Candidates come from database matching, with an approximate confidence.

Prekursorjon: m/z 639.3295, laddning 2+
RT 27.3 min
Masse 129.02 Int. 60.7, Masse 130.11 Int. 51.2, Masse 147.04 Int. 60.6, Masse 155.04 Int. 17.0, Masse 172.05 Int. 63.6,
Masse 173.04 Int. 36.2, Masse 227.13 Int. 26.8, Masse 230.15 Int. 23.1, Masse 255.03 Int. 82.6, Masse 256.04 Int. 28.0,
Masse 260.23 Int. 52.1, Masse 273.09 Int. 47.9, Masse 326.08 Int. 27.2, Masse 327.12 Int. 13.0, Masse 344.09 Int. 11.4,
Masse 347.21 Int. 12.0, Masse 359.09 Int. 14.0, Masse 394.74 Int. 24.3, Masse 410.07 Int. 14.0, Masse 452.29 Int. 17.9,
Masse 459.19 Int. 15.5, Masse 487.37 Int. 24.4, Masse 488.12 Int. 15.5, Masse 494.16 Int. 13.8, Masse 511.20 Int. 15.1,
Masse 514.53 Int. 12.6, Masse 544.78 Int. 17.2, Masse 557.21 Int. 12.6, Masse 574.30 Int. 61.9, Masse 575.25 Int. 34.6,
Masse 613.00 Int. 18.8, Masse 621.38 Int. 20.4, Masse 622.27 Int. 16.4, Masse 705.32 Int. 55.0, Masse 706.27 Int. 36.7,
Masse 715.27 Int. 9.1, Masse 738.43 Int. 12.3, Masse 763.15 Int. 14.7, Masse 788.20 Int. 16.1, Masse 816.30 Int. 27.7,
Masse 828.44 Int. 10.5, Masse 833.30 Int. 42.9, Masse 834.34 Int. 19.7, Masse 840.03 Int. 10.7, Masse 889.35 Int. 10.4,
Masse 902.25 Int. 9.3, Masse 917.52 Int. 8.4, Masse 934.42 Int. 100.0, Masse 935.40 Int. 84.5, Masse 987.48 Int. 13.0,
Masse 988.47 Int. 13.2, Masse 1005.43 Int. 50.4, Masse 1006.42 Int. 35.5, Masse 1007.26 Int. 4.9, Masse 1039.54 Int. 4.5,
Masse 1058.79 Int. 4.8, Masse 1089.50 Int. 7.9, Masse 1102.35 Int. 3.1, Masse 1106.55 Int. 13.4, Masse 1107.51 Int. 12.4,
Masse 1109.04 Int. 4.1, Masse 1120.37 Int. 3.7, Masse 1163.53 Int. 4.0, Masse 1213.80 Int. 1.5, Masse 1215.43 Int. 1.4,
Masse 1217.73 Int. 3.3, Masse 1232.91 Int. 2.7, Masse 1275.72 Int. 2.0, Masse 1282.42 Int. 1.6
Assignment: GNTATQMSQVLK
P(correct): 0.99
Alternatives: n/a
Modified residues: none
Chemical formula: C52H92N16O19S
Theoretical neutral mass: 1276.6445 Da
Mass error: -0.1 ppm
Share of listed intensity explained: 57%
Protein match: Leukocyte elastase inhibitor (serpinb6.L, Q7SYX2)
Taxon: Xenopus laevis
Peak identities: y1-H2O (129.02); y1 (147.04); b2-NH3 (155.04); b2 (172.05); b3-H2O (255.03); y2 (260.23); b3 (273.09); b4-H2O (326.08); b4 (344.09); y3 (359.09); y4 (487.37); y9-H2O^2 (494.16); y10-H2O^2 (544.78); y5-NH3 (557.21); y5 (574.30); y6 (705.32); y7 (833.30); y7+i (834.34); b9-NH3 (902.25); y8 (934.42); y9-H2O (987.48); y9-NH3 (988.47); y9 (1005.43); y9+i (1006.42); y10-NH3 (1089.50); y10 (1106.55)

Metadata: The sample was prepared from Xenopus laevis. Recorded for this sample: material: egg extract; extract: biotinylated H3.3 N-terminal tail peptide pull-down, streptavidin beads. Digestion protease: trypsin. How were the spectra acquired? On Orbitrap Fusion, using HCD. Fragment masses are of low resolution, good to about 0.5 m/z.